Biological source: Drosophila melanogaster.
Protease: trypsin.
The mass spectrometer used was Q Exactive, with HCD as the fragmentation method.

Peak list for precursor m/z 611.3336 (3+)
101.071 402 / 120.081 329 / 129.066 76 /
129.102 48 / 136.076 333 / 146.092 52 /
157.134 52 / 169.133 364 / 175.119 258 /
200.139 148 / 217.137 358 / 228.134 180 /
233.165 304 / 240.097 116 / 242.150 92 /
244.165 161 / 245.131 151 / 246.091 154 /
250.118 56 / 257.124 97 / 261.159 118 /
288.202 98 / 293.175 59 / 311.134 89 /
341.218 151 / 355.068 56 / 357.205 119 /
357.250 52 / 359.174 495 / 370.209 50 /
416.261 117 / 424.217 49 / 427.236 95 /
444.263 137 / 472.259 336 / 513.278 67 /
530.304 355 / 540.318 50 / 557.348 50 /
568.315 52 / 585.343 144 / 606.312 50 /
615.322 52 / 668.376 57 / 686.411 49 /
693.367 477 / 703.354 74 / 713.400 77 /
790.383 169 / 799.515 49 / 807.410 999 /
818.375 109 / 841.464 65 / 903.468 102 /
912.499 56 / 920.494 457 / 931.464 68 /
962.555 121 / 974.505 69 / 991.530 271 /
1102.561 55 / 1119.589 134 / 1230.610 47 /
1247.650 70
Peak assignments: y1 (175.119), y2 (288.202), y3 (416.261), y4 (530.304), y5 (693.367), y6 (807.410), y7 (920.494), y8 (991.530), y9 (1119.589), y10 (1247.650), b2 (245.131), b3 (359.174), b4 (472.259), b5 (585.343), b6 (713.400), b7 (841.464), b8 (912.499), y4-17 (513.278), y6-17 (790.383), y7-17 (903.468), y8-17 (974.505), y9-17 (1102.561), y10-17 (1230.610), b5-17 (568.315), a2 (217.137), a4 (444.263), a5 (557.348), int. NL-28 (200.139), int. NL (228.134), int. LQ (242.150), int. MN (246.091), int. QQ (257.124), int. NLL (341.218), int. LQQ (370.209), imm. Q (101.071), imm. Y (136.076)
Possible sequences:
1) IMNLLQQALNYNQLR	almost certain, 99%
Mods: none | Elemental formula: C80H134N24O23S | Error: +0.8 ppm | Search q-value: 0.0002 | Taxon: Drosophila melanogaster | Measured neutral mass: 1830.979 Da | Order not fixed by the main ion series: I1-M2